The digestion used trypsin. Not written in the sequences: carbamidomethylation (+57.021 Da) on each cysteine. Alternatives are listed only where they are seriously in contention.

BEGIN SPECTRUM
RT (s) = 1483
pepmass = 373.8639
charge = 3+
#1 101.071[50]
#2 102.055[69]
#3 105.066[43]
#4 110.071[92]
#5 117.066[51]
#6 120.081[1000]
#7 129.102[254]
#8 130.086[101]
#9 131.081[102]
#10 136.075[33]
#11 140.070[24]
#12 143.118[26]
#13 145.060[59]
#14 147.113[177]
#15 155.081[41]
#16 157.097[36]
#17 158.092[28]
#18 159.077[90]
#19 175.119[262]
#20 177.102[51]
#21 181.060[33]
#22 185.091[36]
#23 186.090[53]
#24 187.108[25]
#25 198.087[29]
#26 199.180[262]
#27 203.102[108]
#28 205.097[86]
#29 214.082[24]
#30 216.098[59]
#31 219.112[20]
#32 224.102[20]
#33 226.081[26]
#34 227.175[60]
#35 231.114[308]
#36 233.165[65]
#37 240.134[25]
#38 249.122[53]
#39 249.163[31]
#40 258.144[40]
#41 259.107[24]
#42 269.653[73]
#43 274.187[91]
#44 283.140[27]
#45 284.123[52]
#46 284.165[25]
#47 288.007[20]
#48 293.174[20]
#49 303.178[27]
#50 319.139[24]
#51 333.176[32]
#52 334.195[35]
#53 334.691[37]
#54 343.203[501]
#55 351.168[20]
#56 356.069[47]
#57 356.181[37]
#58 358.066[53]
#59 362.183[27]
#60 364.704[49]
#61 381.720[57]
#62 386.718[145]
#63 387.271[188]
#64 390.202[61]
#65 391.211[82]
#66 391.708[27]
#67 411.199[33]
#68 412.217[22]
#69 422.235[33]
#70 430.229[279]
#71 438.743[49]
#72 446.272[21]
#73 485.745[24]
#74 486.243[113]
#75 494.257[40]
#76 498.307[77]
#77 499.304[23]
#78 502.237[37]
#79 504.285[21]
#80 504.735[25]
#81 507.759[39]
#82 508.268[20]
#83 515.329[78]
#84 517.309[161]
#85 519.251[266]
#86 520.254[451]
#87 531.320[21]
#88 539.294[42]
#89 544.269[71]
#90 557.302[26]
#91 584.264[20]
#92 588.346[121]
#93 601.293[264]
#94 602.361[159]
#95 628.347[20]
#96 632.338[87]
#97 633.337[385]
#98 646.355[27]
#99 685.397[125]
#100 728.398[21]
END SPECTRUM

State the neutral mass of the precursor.
By the relation M = (m/z − 1.00728) × 3, M is 1118.570 Da.

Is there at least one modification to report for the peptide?
No modification to report.

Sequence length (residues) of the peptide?
Length: 10 residues.

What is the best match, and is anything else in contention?
EFASPGQQKK - high

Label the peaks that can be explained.
101.07 = Q immonium; 102.06 = a(1); 120.08 = F immonium; 129.10 = y(1)-H2O; 130.09 = y(1)-NH3; 147.11 = y(1); 249.12 = a(2); 259.11 = b(2)-H2O; 283.14 = int(PGQ); 334.69 = y(6)-NH3++; 343.20 = y(6)++; 386.72 = y(7)++; 411.20 = int(PGQQ); 422.24 = y(8)++; 531.32 = y(4); 539.29 = int(PGQQK); 588.35 = y(5); 685.40 = y(6)
Likely interfering peptide: FGNPGEK (2+, m/z 374.68): 205.10 = b(2); 319.14 = b(3); 333.18 = y(3); 430.23 = y(4); 544.27 = y(5); 601.29 = y(6)